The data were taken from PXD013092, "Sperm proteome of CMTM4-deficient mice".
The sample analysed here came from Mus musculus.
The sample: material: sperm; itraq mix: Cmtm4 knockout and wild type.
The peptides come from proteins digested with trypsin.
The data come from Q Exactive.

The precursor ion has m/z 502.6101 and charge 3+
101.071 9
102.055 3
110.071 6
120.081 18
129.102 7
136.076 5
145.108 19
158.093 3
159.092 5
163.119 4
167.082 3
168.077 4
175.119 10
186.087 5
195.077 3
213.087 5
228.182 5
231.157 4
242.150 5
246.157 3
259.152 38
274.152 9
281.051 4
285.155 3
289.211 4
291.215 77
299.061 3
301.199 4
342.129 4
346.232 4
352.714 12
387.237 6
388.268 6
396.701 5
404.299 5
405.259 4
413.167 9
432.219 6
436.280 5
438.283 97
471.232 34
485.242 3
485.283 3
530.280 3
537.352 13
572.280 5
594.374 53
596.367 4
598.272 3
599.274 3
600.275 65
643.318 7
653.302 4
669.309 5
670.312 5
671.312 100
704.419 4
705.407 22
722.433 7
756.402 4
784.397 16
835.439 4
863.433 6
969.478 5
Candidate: [+144.1021]-NPDEALQGVFK[+144.1021]
Chance of being right: 0.99
Chemical formula: C62[13C]6H108N16[15N]2O20
Precursor error: -3.0 ppm
Backbone bonds with an ion: 9 of 10
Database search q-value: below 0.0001
Source protein: Tubulin polymerization-promoting protein family member 2 (Tppp2, Q0P5Y3)
Location: 86-96
Species: Mus musculus
Neutral mass: 1504.808 Da
Residues the ladder does not order: P2-D3
Annotation: 101.071 = imm. Q; 102.055 = imm. E; 120.081 = imm. F; 145.108 = whole tag; 158.093 = int. QG-CO; 186.087 = int. QG; 213.087 = int. PD; 231.157 = a1; 242.150 = int. LQ; 259.152 = b1; 285.155 = int. QGV; 291.215 = y1; 342.129 = int. PDE; 413.167 = int. PDEA; 438.283 = y2; 471.232 = b3; 537.352 = y3; 572.280 = a4; 594.374 = y4; 600.275 = b4; 643.318 = a5; 653.302 = b5-H2O; 671.312 = b5; 705.407 = y5-NH3; 722.433 = y5; 756.402 = a6; 784.397 = b6; 969.478 = b8